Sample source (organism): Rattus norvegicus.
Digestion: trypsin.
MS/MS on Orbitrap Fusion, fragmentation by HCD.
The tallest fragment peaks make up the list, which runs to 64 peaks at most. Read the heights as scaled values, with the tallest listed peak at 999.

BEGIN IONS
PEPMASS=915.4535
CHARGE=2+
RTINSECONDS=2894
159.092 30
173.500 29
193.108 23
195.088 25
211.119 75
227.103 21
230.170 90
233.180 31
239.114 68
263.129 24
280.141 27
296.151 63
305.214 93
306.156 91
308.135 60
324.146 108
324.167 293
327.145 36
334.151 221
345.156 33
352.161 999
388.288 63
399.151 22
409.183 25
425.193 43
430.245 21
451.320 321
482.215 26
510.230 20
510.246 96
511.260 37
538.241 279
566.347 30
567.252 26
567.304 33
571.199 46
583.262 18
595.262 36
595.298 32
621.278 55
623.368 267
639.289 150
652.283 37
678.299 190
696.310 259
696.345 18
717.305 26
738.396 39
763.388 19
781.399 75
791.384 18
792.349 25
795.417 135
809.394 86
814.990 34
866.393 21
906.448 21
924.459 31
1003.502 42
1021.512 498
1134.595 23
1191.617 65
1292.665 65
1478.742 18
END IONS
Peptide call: (+42.01)-ATHWTGLPEGDGDK(+304.21)
Assignment confidence: high
Molecular formula: C74[13C]7H121N19[15N]2O27
Monoisotopic mass: 1828.8916 Da
Share of listed intensity explained: 86%
Bonds covered: 11 of 13
Measured neutral mass: 1828.892 Da
Residues the ladder does not order: A1-H3
Assignments:
b3: 352.161
y7: 1021.512
y1: 451.320
a3: 324.167
b4: 538.241
y3: 623.368
b6: 696.310
b3-H2O: 334.151
b6-H2O: 678.299
b5: 639.289
y5: 795.417
int(HW): 324.146
a4: 510.246
intact tag: 305.214
b7: 809.394
int(TH-CO): 211.119
a7: 781.399
int(TH): 239.114
y10: 1292.665
y9: 1191.617
int(HW-CO): 296.151
b5-H2O: 621.278
int(PEGDGD): 571.199
int(THW): 425.193
y7-H2O: 1003.502
y4: 738.396
y7++: 511.260
b11-H2O++: 595.262
int(WTG-H2O): 327.145
int(WTG): 345.156
y6: 924.459
y2: 566.347
imm. W: 159.092
int(HWTG): 482.215
y8: 1134.595
int(PEGD): 399.151
b8: 906.448
int(PE): 227.103
y11: 1478.742
b7-H2O: 791.384